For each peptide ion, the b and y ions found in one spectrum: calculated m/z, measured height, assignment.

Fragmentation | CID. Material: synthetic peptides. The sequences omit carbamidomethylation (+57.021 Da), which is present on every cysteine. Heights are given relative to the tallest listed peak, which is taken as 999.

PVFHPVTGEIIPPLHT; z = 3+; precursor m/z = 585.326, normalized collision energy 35
282.661	150	y5++
339.203	70	y6++
389.716	10	b7++
467.261	50	y4
481.256	30	b4
482.748	110	b9++
539.301	509	y10++
564.314	999	y5
595.832	200	b11++
637.361	30	y12++
644.358	20	b12++
677.377	170	b6
778.425	20	b7
779.425	40	y14++
790.482	20	y7
817.956	30	b15++
964.489	140	b9
1077.573	220	b10
1190.657	60	b11

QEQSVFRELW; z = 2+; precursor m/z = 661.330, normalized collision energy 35
205.097	300	y1
258.108	100	b2
318.181	100	y2
386.167	100	b3
438.222	250	b7++
502.743	350	b8++
532.780	100	y8++
559.285	949	b9++
572.267	100	b5
603.325	400	y4
750.393	999	y5
849.462	100	y6
875.437	100	b7
936.494	250	y7
1004.480	150	b8
1064.552	150	y8
1117.564	500	b9

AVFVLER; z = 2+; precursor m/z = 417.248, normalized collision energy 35
171.113	250	b2
175.119	130	y1
304.162	110	y2
318.181	260	b3
332.195	370	y5++
381.729	60	y6++
516.314	190	y4
530.334	70	b5
659.376	20	b6
663.382	999	y5